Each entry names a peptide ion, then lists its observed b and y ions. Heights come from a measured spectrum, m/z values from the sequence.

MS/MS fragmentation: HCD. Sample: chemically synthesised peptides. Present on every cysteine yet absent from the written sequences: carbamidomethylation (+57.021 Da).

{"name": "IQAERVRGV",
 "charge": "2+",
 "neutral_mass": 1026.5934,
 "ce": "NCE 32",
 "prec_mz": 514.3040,
 "msms": [[427.25, 1.000, "b7++"], [242.15, 0.947, "b2"], [293.69, 0.737, "y5++"], [457.76, 0.526, "y8++"], [430.28, 0.237, "y4"], [786.46, 0.237, "y7"], [455.76, 0.211, "b8++"], [331.21, 0.184, "y3"], [313.19, 0.132, "b3"], [393.73, 0.132, "y7++"], [598.33, 0.132, "b5"], [586.38, 0.105, "y5"], [175.11, 0.079, "y2"], [914.52, 0.079, "y8"], [697.40, 0.053, "b6"]]}

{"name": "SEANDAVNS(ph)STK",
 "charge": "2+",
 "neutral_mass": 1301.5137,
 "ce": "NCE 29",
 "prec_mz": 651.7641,
 "msms": [[217.08, 1.000, "b2"], [1086.45, 0.740, "y10"], [616.23, 0.460, "y5"], [1015.41, 0.450, "y9"], [715.30, 0.440, "y6"], [901.37, 0.390, "y8"], [786.34, 0.380, "y7"], [288.12, 0.360, "b3"], [543.73, 0.120, "y10++"], [517.19, 0.100, "b5"], [402.16, 0.080, "b4"], [502.19, 0.080, "y4"], [147.11, 0.060, "y1"]]}

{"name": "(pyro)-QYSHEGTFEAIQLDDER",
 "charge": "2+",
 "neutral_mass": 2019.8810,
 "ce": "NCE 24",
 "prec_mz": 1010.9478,
 "msms": [[304.16, 1.000, "y2"], [628.24, 0.760, "b5"], [1393.66, 0.690, "y12"], [1246.54, 0.600, "b11"], [775.36, 0.590, "y6"], [499.19, 0.570, "b4"], [959.48, 0.530, "y8"], [1522.70, 0.520, "y13"], [647.30, 0.450, "y5"], [419.19, 0.430, "y3"], [1235.59, 0.410, "y10"], [1717.73, 0.410, "b15"], [1088.52, 0.400, "y9"], [1062.42, 0.390, "b9"], [888.44, 0.380, "y7"], [1133.45, 0.380, "b10"], [1336.64, 0.240, "y11"], [534.22, 0.220, "y4"], [175.12, 0.210, "y1"], [933.37, 0.210, "b8"], [685.26, 0.200, "b6"]]}

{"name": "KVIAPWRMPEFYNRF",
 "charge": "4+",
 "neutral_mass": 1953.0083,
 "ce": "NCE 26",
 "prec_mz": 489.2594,
 "msms": [[604.83, 1.000, "b10++"], [599.29, 0.640, "y4"], [436.23, 0.560, "y3"], [678.37, 0.380, "b11++"], [491.79, 0.290, "b8++"], [746.36, 0.220, "y5"], [373.68, 0.170, "y5++"], [300.15, 0.160, "y4++"], [412.29, 0.160, "b4"], [426.27, 0.120, "b7++"], [514.92, 0.100, "y11+++"], [166.09, 0.080, "y1"], [341.25, 0.080, "b3"], [328.19, 0.070, "b8+++"], [540.31, 0.060, "b9++"], [723.34, 0.050, "y10++"], [403.56, 0.040, "b10+++"], [630.30, 0.040, "y9++"], [771.87, 0.040, "y11++"], [322.19, 0.030, "y2"], [228.17, 0.020, "b2"], [284.51, 0.020, "b7+++"], [509.34, 0.020, "b5"], [486.73, 0.010, "y7++"], [596.98, 0.010, "b14+++"]]}

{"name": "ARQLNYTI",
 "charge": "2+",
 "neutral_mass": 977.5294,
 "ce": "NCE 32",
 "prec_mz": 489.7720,
 "msms": [[583.33, 1.000, "b5"], [746.39, 0.650, "b6"], [132.10, 0.390, "y1"], [233.15, 0.360, "y2"], [847.44, 0.280, "b7"], [469.29, 0.190, "b4"], [292.17, 0.100, "b5++"], [356.20, 0.100, "b3"], [373.70, 0.100, "b6++"], [424.22, 0.100, "b7++"], [228.15, 0.060, "b2"], [396.21, 0.010, "y3"]]}

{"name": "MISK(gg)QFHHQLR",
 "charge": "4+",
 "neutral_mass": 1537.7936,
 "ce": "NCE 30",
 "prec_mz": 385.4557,
 "msms": [[553.32, 1.000, "y4"], [277.16, 0.600, "y4++"], [647.84, 0.600, "y9++"], [416.26, 0.460, "y3"], [483.26, 0.460, "y7++"], [690.38, 0.410, "y5"], [837.45, 0.410, "y6"], [345.69, 0.360, "y5++"], [419.23, 0.310, "y6++"], [175.12, 0.300, "y1"], [604.33, 0.240, "y8++"], [965.51, 0.240, "y7"], [288.20, 0.190, "y2"], [432.23, 0.160, "y9+++"], [245.13, 0.150, "b2"]]}

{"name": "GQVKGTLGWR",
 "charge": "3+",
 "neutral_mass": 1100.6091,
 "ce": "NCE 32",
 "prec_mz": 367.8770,
 "msms": [[418.22, 1.000, "y3"], [689.37, 0.410, "y6"], [175.12, 0.370, "y1"], [186.09, 0.230, "b2"], [361.20, 0.180, "y2"], [531.30, 0.170, "y4"], [409.24, 0.100, "y7++"], [571.32, 0.090, "b6"], [632.35, 0.060, "y5"], [285.16, 0.040, "b3"], [470.27, 0.030, "b5"], [817.47, 0.030, "y7"], [181.10, 0.020, "y2++"], [209.61, 0.020, "y3++"], [266.16, 0.020, "y4++"], [413.25, 0.010, "b4"]]}